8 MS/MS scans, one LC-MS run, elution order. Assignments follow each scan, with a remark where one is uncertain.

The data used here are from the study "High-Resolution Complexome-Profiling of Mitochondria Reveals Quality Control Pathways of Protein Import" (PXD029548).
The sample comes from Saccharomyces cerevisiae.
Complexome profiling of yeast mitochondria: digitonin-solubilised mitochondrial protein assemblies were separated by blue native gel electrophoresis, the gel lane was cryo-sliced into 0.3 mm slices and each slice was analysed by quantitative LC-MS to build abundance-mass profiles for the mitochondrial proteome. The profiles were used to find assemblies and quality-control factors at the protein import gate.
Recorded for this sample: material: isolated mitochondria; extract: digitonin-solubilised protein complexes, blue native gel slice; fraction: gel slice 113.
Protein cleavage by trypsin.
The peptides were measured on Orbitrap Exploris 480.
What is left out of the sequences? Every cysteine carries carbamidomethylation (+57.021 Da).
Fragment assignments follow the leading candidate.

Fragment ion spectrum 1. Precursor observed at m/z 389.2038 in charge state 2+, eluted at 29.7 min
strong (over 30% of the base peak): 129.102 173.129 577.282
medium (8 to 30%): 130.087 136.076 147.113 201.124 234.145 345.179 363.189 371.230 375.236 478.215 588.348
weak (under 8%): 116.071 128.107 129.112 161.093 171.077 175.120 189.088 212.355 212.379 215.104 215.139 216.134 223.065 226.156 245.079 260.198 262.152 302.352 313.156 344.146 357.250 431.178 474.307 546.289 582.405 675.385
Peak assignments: 147.113 (y1 +K); 234.145 (y2 +S); 363.189 (y3 +E); 478.215 (y4 +D); 577.282 (y5 +V); 201.124 (b2 +SL); 129.102 (y1-H2O); 130.087 (y1-NH3); 216.134 (y2-H2O); 345.179 (y3-H2O); 173.129 (a2); 215.104 (VD internal); 245.079 (DE internal); 344.146 (VDE internal); 431.178 (VDES internal)
Possible identities:
#1 SLVDESK	very high
Calculated mass: 776.3916 Da
Precursor error: +1.9 ppm
Species: Saccharomyces cerevisiae
Residues the ladder does not order: S1-L2

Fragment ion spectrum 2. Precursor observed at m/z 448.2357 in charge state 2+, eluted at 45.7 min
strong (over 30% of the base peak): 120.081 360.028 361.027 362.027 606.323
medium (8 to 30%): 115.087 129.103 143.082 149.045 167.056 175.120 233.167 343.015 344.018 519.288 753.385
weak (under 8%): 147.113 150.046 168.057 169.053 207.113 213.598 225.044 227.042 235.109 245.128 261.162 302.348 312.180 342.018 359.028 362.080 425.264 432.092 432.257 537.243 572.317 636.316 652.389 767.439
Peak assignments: 175.120 (y1 +R); 432.257 (y4 +GLS); 519.288 (y5 +S); 606.323 (y6 +S); 753.385 (y7 +F); 143.082 (b2 +AA); 245.128 (y2-NH3); 115.087 (a2); 120.081 (F immonium)
Possible identities:
#1 AAFSSGLSR	very high
Calculated mass: 894.4559 Da
Precursor error: +1.0 ppm
Species: Saccharomyces cerevisiae
Residues the ladder does not order: G6-S8

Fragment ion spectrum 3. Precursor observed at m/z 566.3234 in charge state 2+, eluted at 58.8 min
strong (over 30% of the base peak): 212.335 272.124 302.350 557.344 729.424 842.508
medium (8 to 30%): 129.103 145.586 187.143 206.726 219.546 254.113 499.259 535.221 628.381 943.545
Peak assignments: 557.344 (y5); 628.381 (y6 +A); 729.424 (y7 +T); 842.508 (y8 +L); 943.545 (y9 +T); 272.124 (b3-H2O)
Possible identities:
#1 STTLTAPTLAR	very high
Calculated mass: 1130.6295 Da
Precursor error: +2.4 ppm
Species: Saccharomyces cerevisiae
Residues the ladder does not order: S1-T2, P7-R11

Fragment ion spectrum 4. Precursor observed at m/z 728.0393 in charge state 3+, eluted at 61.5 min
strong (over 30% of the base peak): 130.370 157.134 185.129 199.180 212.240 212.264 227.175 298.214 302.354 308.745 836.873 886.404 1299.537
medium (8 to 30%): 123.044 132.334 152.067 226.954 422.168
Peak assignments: 836.873 (y16 2+); 886.404 (y17 2+ +V); 185.129 (b2 +AL); 298.214 (b3 +L); 157.134 (a2); 199.180 (LL-CO internal); 227.175 (LL internal)
Possible identities:
#1 ALLIVSNTAGSNSDKDYSQAK	low

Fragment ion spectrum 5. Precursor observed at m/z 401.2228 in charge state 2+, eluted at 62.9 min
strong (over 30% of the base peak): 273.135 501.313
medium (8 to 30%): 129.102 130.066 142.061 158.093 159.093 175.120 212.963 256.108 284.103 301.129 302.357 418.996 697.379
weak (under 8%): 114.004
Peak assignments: 175.120 (y1 +R); 501.313 (y5); 301.129 (b2 +NW); 158.093 (y1-NH3); 284.103 (b2-NH3); 273.135 (a2); 159.093 (W immonium)
Possible identities:
#1 NWVGLGR	moderate

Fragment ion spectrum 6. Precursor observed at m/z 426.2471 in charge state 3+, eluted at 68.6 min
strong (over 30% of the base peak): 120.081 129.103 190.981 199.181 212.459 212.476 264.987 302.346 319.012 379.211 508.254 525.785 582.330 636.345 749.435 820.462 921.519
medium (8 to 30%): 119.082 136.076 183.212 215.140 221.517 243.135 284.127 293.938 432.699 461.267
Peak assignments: 379.211 (y3 +FGR); 508.254 (y4 +E); 636.345 (y5 +K); 749.435 (y6 +I); 921.519 (y8 +TA); 461.267 (y8 2+); 525.785 (y9 2+ +E); 582.330 (y10 2+ +I); 199.181 (a2); 215.140 (IE-CO internal); 243.135 (IE internal); 120.081 (F immonium)
Possible identities:
#1 IIETAIKEFGR	very high
Calculated mass: 1275.7187 Da
Precursor error: +0.6 ppm
Species: Saccharomyces cerevisiae
Residues the ladder does not order: T4-A5, F9-R11

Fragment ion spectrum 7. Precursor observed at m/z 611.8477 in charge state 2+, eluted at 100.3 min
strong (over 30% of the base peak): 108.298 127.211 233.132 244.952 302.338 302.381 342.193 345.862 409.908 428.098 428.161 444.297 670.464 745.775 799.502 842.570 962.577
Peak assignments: 444.297 (y4); 670.464 (y6 +LI); 799.502 (y7 +E); 962.577 (y8 +Y); 233.132 (a2)
Possible identities:
#1 M(+15.99)LYELIGLVR	high
Calculated mass: 1221.6791 Da
Precursor error: +1.4 ppm
Species: Saccharomyces cerevisiae
Residues the ladder does not order: M1-L2, G7-R10

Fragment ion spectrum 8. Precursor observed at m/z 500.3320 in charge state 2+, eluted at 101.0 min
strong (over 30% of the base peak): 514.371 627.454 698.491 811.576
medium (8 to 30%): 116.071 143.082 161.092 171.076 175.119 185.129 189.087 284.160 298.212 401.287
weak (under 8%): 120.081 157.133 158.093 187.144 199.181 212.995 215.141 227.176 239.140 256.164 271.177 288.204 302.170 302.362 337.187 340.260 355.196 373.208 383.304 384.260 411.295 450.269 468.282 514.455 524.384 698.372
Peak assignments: 175.119 (y1 +R); 288.204 (y2 +L); 401.287 (y3 +L); 514.371 (y4 +L); 627.454 (y5 +L); 698.491 (y6 +A); 811.576 (y7 +I); 189.087 (b2 +ST); 302.170 (b3 +I); 373.208 (b4 +A); 158.093 (y1-NH3); 271.177 (y2-NH3); 384.260 (y3-NH3); 171.076 (b2-H2O); 284.160 (b3-H2O); 355.196 (b4-H2O); 468.282 (b5-H2O); 161.092 (a2); 157.133 (IA-CO internal); 185.129 (IA internal); 187.144 (TI-CO internal); 199.181 (LL-CO internal); 215.141 (TI internal); 227.176 (LL internal); 298.212 (IAL internal); 340.260 (LLL internal); 411.295 (IALL internal)
Possible identities:
#1 STIALLLLR	very high
Calculated mass: 998.6488 Da
Precursor error: +0.6 ppm
Species: Saccharomyces cerevisiae
Residues the ladder does not order: S1-T2